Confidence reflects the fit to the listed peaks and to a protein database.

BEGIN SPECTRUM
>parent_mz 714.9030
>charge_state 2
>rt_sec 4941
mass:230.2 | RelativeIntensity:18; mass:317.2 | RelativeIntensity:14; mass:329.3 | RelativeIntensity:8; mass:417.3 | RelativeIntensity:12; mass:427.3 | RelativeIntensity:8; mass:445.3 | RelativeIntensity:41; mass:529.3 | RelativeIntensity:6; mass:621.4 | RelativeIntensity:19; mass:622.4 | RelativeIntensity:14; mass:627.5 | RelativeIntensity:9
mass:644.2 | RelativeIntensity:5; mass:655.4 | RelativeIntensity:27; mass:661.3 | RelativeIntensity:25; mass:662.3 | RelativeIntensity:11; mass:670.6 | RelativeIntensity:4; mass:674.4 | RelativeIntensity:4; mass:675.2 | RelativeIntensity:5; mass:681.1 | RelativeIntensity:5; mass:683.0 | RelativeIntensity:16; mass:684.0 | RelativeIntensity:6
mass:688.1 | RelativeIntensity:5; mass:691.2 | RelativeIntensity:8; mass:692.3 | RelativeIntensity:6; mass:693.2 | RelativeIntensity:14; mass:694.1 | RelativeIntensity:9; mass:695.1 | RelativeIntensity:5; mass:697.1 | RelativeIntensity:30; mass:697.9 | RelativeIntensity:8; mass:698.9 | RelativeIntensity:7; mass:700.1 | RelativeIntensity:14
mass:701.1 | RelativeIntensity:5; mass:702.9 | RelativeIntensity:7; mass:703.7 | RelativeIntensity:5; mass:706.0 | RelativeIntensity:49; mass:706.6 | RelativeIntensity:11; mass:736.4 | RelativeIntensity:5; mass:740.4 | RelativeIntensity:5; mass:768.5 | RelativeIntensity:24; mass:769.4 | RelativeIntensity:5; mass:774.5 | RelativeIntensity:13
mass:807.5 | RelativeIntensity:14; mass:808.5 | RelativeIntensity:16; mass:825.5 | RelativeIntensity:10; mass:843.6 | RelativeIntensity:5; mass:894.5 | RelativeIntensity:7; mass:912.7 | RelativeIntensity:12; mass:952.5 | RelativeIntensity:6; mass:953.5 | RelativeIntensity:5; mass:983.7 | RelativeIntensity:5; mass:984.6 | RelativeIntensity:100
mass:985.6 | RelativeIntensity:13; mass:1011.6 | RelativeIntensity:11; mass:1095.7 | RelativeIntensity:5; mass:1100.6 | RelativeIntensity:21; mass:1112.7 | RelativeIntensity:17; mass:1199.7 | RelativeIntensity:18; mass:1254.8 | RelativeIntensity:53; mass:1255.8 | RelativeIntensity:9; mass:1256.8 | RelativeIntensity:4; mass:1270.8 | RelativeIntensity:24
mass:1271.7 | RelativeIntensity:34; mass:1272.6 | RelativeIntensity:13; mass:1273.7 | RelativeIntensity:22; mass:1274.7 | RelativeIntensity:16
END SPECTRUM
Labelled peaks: 661.3 = y6, 774.5 = y7, 984.6 = y9, 1112.7 = y10, 317.2 = b1, 445.3 = b2, 655.4 = b4, 768.5 = b5, 825.5 = b6, 912.7 = b7, 1011.6 = b8, 1254.8 = b10, 1095.7 = y10-NH3, 427.3 = b2-H2O, 807.5 = b6-H2O, 808.5 = b6-NH3, 894.5 = b7-H2O, 417.3 = a2, 627.5 = a4, 740.4 = a5, 983.7 = a8, 706.0 = precursor-H2O++, 662.3 = y6 M+1, 769.4 = b5 M+1, 985.6 = y9 M+1, 1255.8 = b10 M+1
Proposed sequence: [TMT6plex]-SQPLLGSVQDR
Estimated confidence: very high
Alternatives: none in contention
Modified residues: a TMT 6/10/11-plex tag on the N-terminus | Chemical formula: C58[13C]4H106N17[15N]O20 | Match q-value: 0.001 | Protein: Disintegrin and metalloproteinase domain-containing protein 15 (Adam15, O88839) | Precursor neutral mass: 1427.791 Da | Order not shown by the fragments: P3-L4, Q9-D10

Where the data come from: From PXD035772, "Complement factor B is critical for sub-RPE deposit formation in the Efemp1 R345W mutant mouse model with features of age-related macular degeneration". The sample material stems from Mus musculus. The proteins were cleaved with trypsin. Spectra were recorded on Orbitrap Fusion Lumos using CID fragmentation. Fragment tolerance: 0.5 m/z.